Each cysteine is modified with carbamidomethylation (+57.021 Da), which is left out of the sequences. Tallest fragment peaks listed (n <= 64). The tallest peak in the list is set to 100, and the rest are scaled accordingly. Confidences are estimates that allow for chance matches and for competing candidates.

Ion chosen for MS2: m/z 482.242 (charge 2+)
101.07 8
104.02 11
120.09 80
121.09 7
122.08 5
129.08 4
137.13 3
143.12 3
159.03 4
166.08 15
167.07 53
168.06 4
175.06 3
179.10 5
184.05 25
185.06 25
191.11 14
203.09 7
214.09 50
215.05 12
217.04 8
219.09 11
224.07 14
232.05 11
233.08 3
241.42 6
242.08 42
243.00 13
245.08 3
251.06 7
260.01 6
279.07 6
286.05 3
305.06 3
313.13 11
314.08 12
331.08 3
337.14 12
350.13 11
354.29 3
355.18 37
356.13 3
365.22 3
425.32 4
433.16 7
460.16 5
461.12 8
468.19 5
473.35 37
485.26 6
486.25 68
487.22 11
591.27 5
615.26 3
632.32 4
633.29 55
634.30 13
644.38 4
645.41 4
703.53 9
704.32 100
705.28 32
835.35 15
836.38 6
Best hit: QMAFMLGR(+10.01)
Match probability: 0.99
Modified residues: a heavy SILAC label on R8; Chemical formula: C35[13C]6H68N8[15N]4O10S2; Theoretical neutral mass: 962.4705 Da; Organism: Homo sapiens; Neutral mass: 962.469 Da; Order taken from the database: none
Fragment ions:
- a1, 101.07
- immonium M, 104.02
- immonium F, 120.09
- y1-H2O, 167.07
- y1, 185.06
- y2-H2O, 224.07
- a2, 232.05
- y2, 242.08
- b2, 260.01
- b3-H2O, 313.13
- b3-NH3, 314.08
- b3, 331.08
- y3-H2O, 337.14
- y3, 355.18
- y3 isotope, 356.13
- b4-H2O, 460.16
- b4-NH3, 461.12
- y4-H2O, 468.19
- precursor-H2O 2+, 473.35
- y4, 486.25
- y4 isotope, 487.22
- b5-H2O, 591.27
- y5-H2O, 615.26
- y5, 633.29
- y5 isotope, 634.30
- y6, 704.32
- y6 isotope, 705.28
- y7, 835.35
- y7 isotope, 836.38

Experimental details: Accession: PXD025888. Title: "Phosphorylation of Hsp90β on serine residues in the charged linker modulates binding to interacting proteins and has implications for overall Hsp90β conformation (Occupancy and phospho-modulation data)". Taxonomy: Homo sapiens. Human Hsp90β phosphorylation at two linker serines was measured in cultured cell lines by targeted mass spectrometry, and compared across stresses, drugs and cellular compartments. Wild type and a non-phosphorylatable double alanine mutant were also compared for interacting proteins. Analysis was carried out on Orbitrap Fusion. Fragment masses are of low resolution, good to about 0.5 m/z.